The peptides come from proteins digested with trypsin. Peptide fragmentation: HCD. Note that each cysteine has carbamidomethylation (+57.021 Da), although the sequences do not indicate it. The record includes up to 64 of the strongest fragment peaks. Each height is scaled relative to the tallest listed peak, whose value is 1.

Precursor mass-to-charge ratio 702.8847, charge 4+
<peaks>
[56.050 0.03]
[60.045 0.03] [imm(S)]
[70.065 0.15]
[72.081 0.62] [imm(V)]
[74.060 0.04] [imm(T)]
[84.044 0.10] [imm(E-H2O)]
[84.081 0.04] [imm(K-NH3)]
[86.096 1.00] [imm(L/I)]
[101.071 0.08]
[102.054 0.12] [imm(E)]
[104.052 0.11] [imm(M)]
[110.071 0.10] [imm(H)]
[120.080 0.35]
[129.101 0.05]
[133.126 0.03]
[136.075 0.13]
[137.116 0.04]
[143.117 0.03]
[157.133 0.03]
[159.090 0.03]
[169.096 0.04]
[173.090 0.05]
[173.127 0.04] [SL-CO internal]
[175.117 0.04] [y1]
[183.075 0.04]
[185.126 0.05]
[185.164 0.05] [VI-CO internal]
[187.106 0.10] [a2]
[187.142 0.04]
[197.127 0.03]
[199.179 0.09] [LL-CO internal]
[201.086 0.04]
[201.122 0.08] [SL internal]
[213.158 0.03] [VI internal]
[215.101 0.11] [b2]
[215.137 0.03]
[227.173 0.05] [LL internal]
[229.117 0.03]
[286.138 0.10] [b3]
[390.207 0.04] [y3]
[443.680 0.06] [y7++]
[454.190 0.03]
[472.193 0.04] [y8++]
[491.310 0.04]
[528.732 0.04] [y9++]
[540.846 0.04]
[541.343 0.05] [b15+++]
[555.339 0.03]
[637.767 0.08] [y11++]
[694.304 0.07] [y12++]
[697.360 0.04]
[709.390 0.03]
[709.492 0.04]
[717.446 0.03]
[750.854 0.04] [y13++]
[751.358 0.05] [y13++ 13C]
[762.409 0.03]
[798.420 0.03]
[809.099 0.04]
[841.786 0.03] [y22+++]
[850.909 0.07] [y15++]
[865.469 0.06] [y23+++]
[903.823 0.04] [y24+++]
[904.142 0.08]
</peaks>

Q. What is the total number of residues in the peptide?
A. Its length is 25 residues.

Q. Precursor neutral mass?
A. By the relation M = (m/z − 1.00728) × 4, M is 2807.510 Da.

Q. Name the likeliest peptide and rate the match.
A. VDAVIRKNIVSLLLSMLGHDEDNTR 99%

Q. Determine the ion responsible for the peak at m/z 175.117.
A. The m/z 175.117 peak is y1, meaning the last residue (R), charge 1+.

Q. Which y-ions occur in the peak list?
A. y1, y3, y7, y8, y9, y11, y12, y13, y15, y22, y23 and y24.

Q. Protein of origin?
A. Stalled ribosome sensor GCN1 (GCN1, Q92616), residues 2419 to 2443.